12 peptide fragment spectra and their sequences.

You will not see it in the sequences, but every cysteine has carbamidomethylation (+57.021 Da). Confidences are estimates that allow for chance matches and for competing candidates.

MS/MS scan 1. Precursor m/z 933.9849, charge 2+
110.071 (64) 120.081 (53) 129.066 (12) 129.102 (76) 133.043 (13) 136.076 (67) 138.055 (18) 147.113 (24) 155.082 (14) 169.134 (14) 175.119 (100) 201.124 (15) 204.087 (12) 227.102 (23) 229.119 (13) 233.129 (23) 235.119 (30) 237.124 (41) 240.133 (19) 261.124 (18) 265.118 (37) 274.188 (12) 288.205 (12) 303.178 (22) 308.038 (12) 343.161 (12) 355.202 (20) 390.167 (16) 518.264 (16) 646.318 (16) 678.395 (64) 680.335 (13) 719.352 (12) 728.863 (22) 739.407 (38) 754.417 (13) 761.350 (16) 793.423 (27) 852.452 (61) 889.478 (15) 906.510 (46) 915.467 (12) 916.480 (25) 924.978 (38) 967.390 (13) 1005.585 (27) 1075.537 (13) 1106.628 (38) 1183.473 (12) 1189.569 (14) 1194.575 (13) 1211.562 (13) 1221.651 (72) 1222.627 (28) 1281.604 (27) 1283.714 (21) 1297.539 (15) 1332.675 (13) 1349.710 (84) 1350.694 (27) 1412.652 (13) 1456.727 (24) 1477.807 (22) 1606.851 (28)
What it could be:
1. YPEKQDTVIDGSFIVR 99%
Peak labels: [(120.081, "Imm-F"), (136.076, "Imm-Y"), (175.119, "y1"), (201.124, "int TV"), (227.102, "int PE"), (229.119, "int ID"), (233.129, "a2"), (261.124, "b2"), (274.188, "y2"), (355.202, "int PEK"), (390.167, "b3"), (518.264, "b4"), (646.318, "b5"), (678.395, "y6"), (739.407, "y13++"), (761.350, "b6"), (793.423, "y7"), (852.452, "y15++"), (889.478, "y8-NH3"), (906.510, "y8"), (924.978, "precursor-H2O++"), (1005.585, "y9"), (1106.628, "y10"), (1189.569, "b10"), (1221.651, "y11"), (1332.675, "y12-NH3"), (1349.710, "y12"), (1477.807, "y13"), (1606.851, "y14")]

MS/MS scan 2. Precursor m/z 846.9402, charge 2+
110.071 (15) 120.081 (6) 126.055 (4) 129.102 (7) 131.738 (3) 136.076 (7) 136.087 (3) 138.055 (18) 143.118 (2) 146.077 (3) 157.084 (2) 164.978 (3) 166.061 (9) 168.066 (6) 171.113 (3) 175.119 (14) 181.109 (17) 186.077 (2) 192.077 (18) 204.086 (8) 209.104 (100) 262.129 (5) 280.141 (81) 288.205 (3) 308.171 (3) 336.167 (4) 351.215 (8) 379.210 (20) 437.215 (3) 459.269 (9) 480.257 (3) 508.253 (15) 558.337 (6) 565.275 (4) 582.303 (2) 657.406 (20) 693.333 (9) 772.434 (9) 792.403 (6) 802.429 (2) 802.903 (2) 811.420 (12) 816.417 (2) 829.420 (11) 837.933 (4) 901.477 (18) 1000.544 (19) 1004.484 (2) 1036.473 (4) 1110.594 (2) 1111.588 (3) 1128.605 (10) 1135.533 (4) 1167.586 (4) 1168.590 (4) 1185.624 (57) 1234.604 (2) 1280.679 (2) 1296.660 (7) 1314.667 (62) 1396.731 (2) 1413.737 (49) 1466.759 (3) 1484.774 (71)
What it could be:
1. AHAVEGQVEDVVGNLR 99%
Peak labels: [(110.071, "Imm-H"), (143.118, "int AV-CO"), (171.113, "int AV"), (175.119, "y1"), (181.109, "a2"), (209.104, "b2"), (262.129, "b3-H2O"), (280.141, "b3"), (288.205, "y2"), (308.171, "int HAV"), (351.215, "a4"), (379.210, "b4"), (437.215, "int HAVE"), (459.269, "y4"), (480.257, "a5"), (508.253, "b5"), (558.337, "y5"), (565.275, "b6"), (657.406, "y6"), (693.333, "b7"), (772.434, "y7"), (792.403, "b8"), (802.903, "y15-NH3++"), (811.420, "y15++"), (837.933, "precursor-H2O++"), (901.477, "y8"), (1000.544, "y9"), (1036.473, "b10"), (1110.594, "y10-H2O"), (1128.605, "y10"), (1135.533, "b11"), (1168.590, "y11-NH3"), (1185.624, "y11"), (1234.604, "b12"), (1296.660, "y12-H2O"), (1314.667, "y12"), (1413.737, "y13"), (1466.759, "y14-H2O"), (1484.774, "y14")]

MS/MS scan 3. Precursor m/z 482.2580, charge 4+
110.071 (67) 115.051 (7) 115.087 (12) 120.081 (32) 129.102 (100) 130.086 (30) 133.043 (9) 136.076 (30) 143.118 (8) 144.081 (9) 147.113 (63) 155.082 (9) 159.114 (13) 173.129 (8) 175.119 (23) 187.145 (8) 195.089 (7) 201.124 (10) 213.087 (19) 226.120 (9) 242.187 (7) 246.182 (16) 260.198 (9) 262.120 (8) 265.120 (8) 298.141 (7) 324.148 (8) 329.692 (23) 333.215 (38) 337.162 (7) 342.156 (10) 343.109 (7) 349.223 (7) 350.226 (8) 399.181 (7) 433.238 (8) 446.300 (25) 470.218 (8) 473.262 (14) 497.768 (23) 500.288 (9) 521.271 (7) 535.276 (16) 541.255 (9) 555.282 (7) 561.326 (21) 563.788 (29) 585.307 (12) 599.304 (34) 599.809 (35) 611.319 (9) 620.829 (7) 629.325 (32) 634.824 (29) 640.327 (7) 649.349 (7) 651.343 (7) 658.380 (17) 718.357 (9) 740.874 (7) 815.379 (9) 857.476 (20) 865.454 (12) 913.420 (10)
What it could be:
1. GGLKGSEVGFHGAAPDISVK 99%
Peak labels: [(110.071, "Imm-H"), (115.051, "b2"), (120.081, "Imm-F"), (129.102, "y1-H2O"), (130.086, "y1-NH3"), (147.113, "y1"), (173.129, "int IS-CO"), (195.089, "int HG"), (201.124, "int IS"), (213.087, "int PD"), (242.187, "int LK"), (246.182, "y2"), (329.692, "y6++"), (333.215, "y3"), (337.162, "int HGAA"), (342.156, "int GFH"), (399.181, "int GFHG"), (433.238, "y13+++"), (446.300, "y4"), (497.768, "y10++"), (500.288, "b6"), (535.276, "b11++"), (555.282, "b12-NH3++"), (561.326, "y5"), (563.788, "b12++"), (599.304, "b13++"), (599.809, "y12++"), (611.319, "b7-H2O"), (629.325, "b7"), (634.824, "b14++"), (649.349, "y13++"), (658.380, "y6"), (740.874, "b16++"), (857.476, "y9")]

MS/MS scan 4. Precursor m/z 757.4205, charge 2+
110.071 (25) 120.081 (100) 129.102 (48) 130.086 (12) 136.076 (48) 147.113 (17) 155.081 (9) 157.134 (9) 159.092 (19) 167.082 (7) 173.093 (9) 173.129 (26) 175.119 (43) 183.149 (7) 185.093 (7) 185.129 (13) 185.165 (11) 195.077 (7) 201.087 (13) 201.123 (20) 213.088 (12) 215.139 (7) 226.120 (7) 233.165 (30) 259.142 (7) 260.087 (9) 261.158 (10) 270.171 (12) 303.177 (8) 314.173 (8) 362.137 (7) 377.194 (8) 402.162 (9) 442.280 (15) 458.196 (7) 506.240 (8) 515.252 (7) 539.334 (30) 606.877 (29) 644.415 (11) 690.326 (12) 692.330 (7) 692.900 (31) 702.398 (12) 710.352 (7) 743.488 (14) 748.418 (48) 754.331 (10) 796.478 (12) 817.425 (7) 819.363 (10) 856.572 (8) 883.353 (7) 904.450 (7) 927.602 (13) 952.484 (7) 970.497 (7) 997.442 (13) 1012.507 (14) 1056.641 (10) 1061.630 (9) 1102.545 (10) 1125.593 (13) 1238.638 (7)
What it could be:
1. EGDREAIVAALLTR 99%
Peak labels: [(175.119, "y1"), (259.142, "y2-NH3"), (314.173, "int EAI"), (458.196, "b4"), (606.877, "y11++"), (644.415, "y6"), (692.900, "y13++"), (743.488, "y7"), (748.418, "precursor-H2O++"), (754.331, "b7-NH3"), (856.572, "y8"), (927.602, "y9"), (1012.507, "b10"), (1056.641, "y10"), (1125.593, "b11")]

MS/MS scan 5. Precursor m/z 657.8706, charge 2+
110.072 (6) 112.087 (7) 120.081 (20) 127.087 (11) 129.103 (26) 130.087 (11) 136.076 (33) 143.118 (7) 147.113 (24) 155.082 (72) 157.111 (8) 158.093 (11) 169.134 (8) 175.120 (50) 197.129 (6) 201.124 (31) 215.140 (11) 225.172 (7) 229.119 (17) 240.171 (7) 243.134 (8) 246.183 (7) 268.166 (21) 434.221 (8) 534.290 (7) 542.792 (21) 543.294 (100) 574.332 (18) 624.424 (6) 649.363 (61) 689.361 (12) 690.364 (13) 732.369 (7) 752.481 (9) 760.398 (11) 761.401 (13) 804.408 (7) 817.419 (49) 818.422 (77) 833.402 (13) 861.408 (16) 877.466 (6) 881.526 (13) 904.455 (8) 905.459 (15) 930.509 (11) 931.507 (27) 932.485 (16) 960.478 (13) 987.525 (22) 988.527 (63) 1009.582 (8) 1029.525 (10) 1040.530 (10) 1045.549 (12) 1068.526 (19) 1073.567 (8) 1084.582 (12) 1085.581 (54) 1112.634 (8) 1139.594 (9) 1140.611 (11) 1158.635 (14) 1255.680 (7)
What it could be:
1. RLLQLQEQMR 99%
Peak labels: [(112.087, "Imm-R-NH3"), (157.111, "y1-H2O"), (158.093, "y1-NH3"), (175.120, "y1"), (434.221, "y3"), (624.424, "b5"), (649.363, "precursor-NH3++"), (752.481, "b6"), (804.408, "y6"), (881.526, "b7"), (1009.582, "b8"), (1045.549, "y8"), (1158.635, "y9")]

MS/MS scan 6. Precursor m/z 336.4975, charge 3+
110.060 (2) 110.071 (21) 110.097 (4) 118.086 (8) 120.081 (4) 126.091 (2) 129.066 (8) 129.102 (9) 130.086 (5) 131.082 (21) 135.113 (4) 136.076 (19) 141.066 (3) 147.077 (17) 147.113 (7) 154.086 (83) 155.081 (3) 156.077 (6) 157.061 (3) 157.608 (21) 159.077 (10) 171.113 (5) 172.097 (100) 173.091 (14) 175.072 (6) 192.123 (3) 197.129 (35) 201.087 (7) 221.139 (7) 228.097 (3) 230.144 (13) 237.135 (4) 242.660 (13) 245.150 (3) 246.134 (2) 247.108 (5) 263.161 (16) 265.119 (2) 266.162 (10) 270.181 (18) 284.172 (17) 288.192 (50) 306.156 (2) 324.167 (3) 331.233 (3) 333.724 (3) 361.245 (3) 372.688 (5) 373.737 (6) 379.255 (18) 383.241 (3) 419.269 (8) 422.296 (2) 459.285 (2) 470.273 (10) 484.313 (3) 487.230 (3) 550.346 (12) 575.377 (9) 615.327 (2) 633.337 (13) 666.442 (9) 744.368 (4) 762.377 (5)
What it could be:
1. SSAEYSVHK 99%
Peak labels: [(110.071, "Imm-H"), (129.102, "y1-H2O"), (130.086, "y1-NH3"), (136.076, "Imm-Y"), (147.077, "a2"), (147.113, "y1"), (157.061, "b2-H2O"), (175.072, "b2"), (192.123, "y3++"), (228.097, "b3-H2O"), (266.162, "y2-H2O"), (284.172, "y2"), (372.688, "y6-H2O++"), (383.241, "y3"), (470.273, "y4"), (615.327, "y5-H2O"), (633.337, "y5"), (744.368, "y6-H2O"), (762.377, "y6")]

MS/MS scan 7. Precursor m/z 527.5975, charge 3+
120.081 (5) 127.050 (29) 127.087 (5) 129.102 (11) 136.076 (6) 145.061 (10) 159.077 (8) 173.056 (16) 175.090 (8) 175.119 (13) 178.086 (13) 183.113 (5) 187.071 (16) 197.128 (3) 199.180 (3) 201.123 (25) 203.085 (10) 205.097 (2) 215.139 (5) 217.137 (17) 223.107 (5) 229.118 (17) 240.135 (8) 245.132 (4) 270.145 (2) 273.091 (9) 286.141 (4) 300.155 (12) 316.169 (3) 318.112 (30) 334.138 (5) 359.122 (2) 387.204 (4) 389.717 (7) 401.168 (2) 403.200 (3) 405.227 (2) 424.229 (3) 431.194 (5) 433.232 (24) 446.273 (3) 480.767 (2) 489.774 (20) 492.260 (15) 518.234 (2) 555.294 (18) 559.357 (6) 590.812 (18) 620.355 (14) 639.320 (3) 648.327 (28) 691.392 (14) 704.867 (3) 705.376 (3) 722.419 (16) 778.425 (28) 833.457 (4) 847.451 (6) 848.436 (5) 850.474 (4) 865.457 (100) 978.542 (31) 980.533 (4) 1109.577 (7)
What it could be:
1. GDIDAMISSAKSMVR 99%
Peak labels: [(145.061, "a2"), (159.077, "int SA"), (173.056, "b2"), (175.090, "int AM-CO"), (175.119, "y1"), (183.113, "int IS-H2O"), (187.071, "int DA"), (201.123, "int IS"), (203.085, "int AM"), (217.137, "int MI-CO"), (229.118, "int DI"), (245.132, "int MI"), (286.141, "b3"), (300.155, "int IDA"), (316.169, "int AMI"), (318.112, "int DAM"), (389.717, "y7++"), (401.168, "b4"), (403.200, "int AMIS"), (405.227, "y3"), (424.229, "y8-H2O++"), (431.194, "int IDAM"), (433.232, "y8++"), (480.767, "y9-H2O++"), (489.774, "y9++"), (492.260, "y4"), (555.294, "y10++"), (590.812, "y11++"), (620.355, "y5"), (639.320, "y12-H2O++"), (648.327, "y12++"), (691.392, "y6"), (704.867, "y13++"), (778.425, "y7"), (847.451, "y8-H2O"), (848.436, "y8-NH3"), (865.457, "y8"), (978.542, "y9"), (1109.577, "y10")]

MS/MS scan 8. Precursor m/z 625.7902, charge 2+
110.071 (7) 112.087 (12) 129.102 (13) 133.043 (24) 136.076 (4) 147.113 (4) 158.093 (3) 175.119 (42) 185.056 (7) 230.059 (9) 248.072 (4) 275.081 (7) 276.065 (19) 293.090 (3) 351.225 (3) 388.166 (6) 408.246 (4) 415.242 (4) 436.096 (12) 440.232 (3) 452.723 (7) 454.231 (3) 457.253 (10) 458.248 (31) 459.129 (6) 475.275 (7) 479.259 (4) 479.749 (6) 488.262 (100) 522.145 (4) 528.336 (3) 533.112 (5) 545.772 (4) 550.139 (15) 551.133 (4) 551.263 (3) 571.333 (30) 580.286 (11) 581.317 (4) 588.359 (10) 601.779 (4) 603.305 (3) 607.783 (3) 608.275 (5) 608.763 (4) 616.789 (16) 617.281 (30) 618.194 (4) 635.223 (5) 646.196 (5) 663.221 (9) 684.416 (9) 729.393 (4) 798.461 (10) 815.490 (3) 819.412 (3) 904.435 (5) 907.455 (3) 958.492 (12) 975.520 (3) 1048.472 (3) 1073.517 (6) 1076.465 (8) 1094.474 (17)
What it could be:
1. CDCNILGSRR 99%
Peak labels: [(112.087, "Imm-R-NH3"), (133.043, "a1"), (158.093, "y1-NH3"), (175.119, "y1"), (248.072, "a2"), (275.081, "int CN"), (276.065, "b2"), (351.225, "y6++"), (388.166, "int CNI"), (408.246, "y7++"), (436.096, "b3"), (458.248, "y4-NH3"), (475.275, "y4"), (479.259, "y8-H2O++"), (479.749, "y8-NH3++"), (488.262, "y8++"), (522.145, "a4"), (533.112, "b4-NH3"), (545.772, "y9++"), (550.139, "b4"), (571.333, "y5-NH3"), (588.359, "y5"), (616.789, "precursor-H2O++"), (617.281, "precursor-NH3++"), (646.196, "b5-NH3"), (663.221, "b5"), (684.416, "y6-NH3"), (798.461, "y7-NH3"), (815.490, "y7"), (958.492, "y8-NH3"), (975.520, "y8"), (1048.472, "a9"), (1073.517, "y9-NH3"), (1076.465, "b9")]

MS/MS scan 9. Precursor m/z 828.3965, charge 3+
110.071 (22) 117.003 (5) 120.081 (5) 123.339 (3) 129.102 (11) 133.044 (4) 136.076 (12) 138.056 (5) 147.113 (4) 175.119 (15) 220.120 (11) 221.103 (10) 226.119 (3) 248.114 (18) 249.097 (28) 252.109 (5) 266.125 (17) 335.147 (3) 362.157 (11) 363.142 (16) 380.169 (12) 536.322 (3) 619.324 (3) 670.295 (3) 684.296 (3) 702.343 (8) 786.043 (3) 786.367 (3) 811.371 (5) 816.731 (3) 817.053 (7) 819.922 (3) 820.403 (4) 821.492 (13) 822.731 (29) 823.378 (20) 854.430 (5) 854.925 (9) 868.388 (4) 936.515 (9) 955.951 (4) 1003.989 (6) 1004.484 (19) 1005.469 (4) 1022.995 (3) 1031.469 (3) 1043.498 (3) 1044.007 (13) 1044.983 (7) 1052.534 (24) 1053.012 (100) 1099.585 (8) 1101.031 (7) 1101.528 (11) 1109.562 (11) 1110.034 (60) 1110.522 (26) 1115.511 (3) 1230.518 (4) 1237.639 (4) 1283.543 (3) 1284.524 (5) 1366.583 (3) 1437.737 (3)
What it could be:
1. QHNPPSDRDAEHYDTAILFTR 90%
Peak labels: [(110.071, "Imm-H"), (120.081, "Imm-F"), (136.076, "Imm-Y"), (175.119, "y1"), (248.114, "b2-H2O"), (249.097, "b2-NH3"), (266.125, "b2"), (362.157, "b3-H2O"), (363.142, "b3-NH3"), (380.169, "b3"), (536.322, "y4"), (684.296, "b12-NH3++"), (821.492, "y7"), (822.731, "precursor-NH3+++"), (854.430, "y14++"), (854.925, "y14++ iso1"), (936.515, "y8"), (1003.989, "y17++"), (1043.498, "y18-H2O++"), (1044.007, "y18-NH3++"), (1099.585, "y9"), (1101.031, "y19-NH3++"), (1101.528, "y19-NH3++ iso1"), (1230.518, "b11-NH3"), (1366.583, "b12-H2O")]

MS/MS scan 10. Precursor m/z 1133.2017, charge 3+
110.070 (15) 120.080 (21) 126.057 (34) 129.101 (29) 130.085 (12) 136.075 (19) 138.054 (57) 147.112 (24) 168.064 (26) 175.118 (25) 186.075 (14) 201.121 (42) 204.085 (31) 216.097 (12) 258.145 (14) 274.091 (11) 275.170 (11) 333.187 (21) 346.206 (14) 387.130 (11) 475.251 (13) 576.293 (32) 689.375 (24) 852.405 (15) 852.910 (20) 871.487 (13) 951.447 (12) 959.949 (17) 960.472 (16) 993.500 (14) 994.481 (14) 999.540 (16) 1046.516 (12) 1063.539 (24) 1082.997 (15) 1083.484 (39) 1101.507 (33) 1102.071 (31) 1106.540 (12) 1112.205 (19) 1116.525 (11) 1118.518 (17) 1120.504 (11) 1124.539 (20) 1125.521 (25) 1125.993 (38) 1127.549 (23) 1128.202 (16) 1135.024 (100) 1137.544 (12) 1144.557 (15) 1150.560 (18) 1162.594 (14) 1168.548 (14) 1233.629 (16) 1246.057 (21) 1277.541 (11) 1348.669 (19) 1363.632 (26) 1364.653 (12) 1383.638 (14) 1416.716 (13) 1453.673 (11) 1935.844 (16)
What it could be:
1. EVEGELERKELEFDTNMDAVQM(ox)VITEAQK 90%
Peak labels: [(120.080, "Imm-F"), (129.101, "y1-H2O"), (130.085, "y1-NH3"), (147.112, "y1"), (201.121, "a2"), (258.145, "y2-NH3"), (275.170, "y2"), (346.206, "y3"), (475.251, "y4"), (576.293, "y5"), (689.375, "y6"), (852.405, "b14++"), (852.910, "b14++ iso1"), (871.487, "y8-CH4SO"), (951.447, "b16-NH3++"), (959.949, "b16++"), (999.540, "y9-CH4SO"), (1046.516, "y9-NH3"), (1063.539, "y9"), (1082.997, "b18++"), (1118.518, "b19++"), (1162.594, "y10"), (1233.629, "y11"), (1348.669, "y12"), (1453.673, "b25-NH3++")]

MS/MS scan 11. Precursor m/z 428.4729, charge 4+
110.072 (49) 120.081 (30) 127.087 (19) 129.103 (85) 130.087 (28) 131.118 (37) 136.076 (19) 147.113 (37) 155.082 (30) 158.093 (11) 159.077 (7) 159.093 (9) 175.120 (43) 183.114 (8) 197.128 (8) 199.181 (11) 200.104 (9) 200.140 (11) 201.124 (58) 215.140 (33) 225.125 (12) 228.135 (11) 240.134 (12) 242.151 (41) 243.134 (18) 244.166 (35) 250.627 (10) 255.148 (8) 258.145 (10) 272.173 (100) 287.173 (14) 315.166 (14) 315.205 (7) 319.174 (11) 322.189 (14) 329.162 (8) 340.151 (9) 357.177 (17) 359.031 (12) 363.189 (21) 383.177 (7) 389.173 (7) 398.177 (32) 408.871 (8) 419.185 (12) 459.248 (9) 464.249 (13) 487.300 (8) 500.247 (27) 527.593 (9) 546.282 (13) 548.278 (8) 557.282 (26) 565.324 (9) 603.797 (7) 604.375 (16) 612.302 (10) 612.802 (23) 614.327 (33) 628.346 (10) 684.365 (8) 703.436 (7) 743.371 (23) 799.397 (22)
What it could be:
1. LQDLQGEKDALHSEK 99%
Peak labels: [(110.072, "Imm-H"), (129.103, "y1-H2O"), (130.087, "y1-NH3"), (147.113, "y1"), (225.125, "b2-NH3"), (242.151, "b2"), (250.627, "y4++"), (258.145, "y2-H2O"), (315.166, "int GEK"), (322.189, "int ALH"), (340.151, "b3-NH3"), (357.177, "b3"), (363.189, "y3"), (464.249, "y8++"), (500.247, "y4"), (548.278, "y10-H2O++"), (557.282, "y10++"), (612.302, "y11-H2O++"), (612.802, "y11-NH3++"), (684.365, "y6"), (799.397, "y7")]

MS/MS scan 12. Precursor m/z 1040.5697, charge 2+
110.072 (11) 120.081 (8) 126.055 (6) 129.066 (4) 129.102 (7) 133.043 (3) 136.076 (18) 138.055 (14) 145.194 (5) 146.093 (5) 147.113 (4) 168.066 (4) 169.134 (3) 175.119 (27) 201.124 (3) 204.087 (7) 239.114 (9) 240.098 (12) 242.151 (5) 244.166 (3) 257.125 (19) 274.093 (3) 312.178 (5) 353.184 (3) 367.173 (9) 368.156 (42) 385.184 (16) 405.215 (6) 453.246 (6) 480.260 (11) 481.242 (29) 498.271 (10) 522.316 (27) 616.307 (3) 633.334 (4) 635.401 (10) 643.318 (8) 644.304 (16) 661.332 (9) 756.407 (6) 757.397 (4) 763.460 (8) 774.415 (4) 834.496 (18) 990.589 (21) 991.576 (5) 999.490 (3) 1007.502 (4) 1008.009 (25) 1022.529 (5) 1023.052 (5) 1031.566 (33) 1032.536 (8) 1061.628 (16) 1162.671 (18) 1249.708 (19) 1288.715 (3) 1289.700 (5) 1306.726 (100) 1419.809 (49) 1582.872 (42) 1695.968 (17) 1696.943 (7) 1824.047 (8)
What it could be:
1. QQQLYIGSTAGVAQLPLHR 99%
Peak labels: [(110.072, "Imm-H"), (129.066, "int AG"), (136.076, "Imm-Y"), (175.119, "y1"), (239.114, "b2-H2O"), (240.098, "b2-NH3"), (242.151, "int QL"), (257.125, "b2"), (312.178, "y2"), (367.173, "b3-H2O"), (368.156, "b3-NH3"), (385.184, "b3"), (405.215, "int QLY"), (480.260, "b4-H2O"), (481.242, "b4-NH3"), (498.271, "b4"), (522.316, "y4"), (633.334, "a5"), (635.401, "y5"), (643.318, "b5-H2O"), (644.304, "b5-NH3"), (661.332, "b5"), (756.407, "b6-H2O"), (763.460, "y6"), (774.415, "b6"), (834.496, "y7"), (990.589, "y9"), (1031.566, "precursor-H2O++"), (1061.628, "y10"), (1162.671, "y11"), (1249.708, "y12"), (1288.715, "y13-H2O"), (1289.700, "y13-NH3"), (1306.726, "y13"), (1419.809, "y14"), (1582.872, "y15"), (1695.968, "y16")]

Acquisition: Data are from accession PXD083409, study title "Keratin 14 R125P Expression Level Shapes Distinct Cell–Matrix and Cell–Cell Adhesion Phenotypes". The sample comes from Homo sapiens. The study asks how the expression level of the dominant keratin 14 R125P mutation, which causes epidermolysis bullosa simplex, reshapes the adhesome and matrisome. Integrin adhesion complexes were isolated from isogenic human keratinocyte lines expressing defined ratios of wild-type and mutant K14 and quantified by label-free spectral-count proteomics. Cells grown 72 h, crosslinked with DTBP, lysed in RIPA, cell bodies washed off, adhesion complexes scraped, acetone-precipitated, in-gel trypsin digested; nanoLC-MS/MS (UltiMate 3000, Q Exactive HF, 60 min gradient), Mascot/Scaffold spectral counting. Peptides were generated by digestion with trypsin. Instrument: Q Exactive HF.